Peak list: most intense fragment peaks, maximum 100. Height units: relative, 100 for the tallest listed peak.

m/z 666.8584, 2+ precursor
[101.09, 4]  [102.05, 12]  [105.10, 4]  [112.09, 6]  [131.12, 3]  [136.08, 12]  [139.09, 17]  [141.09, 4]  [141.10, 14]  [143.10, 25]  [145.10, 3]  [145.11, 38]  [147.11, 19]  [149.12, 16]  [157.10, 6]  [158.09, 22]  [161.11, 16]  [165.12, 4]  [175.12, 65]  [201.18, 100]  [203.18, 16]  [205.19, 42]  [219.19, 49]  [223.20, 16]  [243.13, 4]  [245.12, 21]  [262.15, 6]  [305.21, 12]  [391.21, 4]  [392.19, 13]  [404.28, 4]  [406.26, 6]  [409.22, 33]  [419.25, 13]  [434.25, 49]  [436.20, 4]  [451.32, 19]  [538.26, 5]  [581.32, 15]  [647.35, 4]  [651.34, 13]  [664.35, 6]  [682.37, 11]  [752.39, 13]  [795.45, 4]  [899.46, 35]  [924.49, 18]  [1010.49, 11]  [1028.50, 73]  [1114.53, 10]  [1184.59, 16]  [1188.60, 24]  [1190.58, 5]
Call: [iTRAQ8plex]-EFTLEFSR
How sure: 0.99
Modifications: an iTRAQ 8-plex tag on the N-terminus
Calculated mass: 1331.7028 Da
Error: -0.4 ppm
Share of listed intensity explained: 38%
Bond coverage: 7 of 7
Order taken from the database: none
Interpreted peaks:
| m/z | ion |
|---|---|
| 102.05 | imm(E) |
| 112.09 | imm(R-17) |
| 158.09 | y1-17 |
| 175.12 | y1 |
| 245.12 | y2-17 |
| 262.15 | y2 |
| 305.21 | cleaved tag |
| 391.21 | y3-18 |
| 392.19 | y3-17 |
| 406.26 | a1 |
| 409.22 | y3 |
| 434.25 | b1 |
| 538.26 | y4 |
| 581.32 | b2 |
| 651.34 | y5 |
| 664.35 | b3-18 |
| 682.37 | b3 |
| 752.39 | y6 |
| 795.45 | b4 |
| 899.46 | y7 |
| 924.49 | b5 |

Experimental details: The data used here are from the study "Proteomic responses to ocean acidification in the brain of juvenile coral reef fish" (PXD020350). Species sampled: Acanthochromis polyacanthus. Experimental condition: material: whole brain; time: juvenile, 5 weeks old; extract: protein, tryptic peptides, SCX fractionated; mixed channels: control and elevated CO2 (short-term, long-term, inter-generational) for sensitive and tolerant parental phenotypes. Digestion enzyme: trypsin. Data were collected on Q Exactive HF.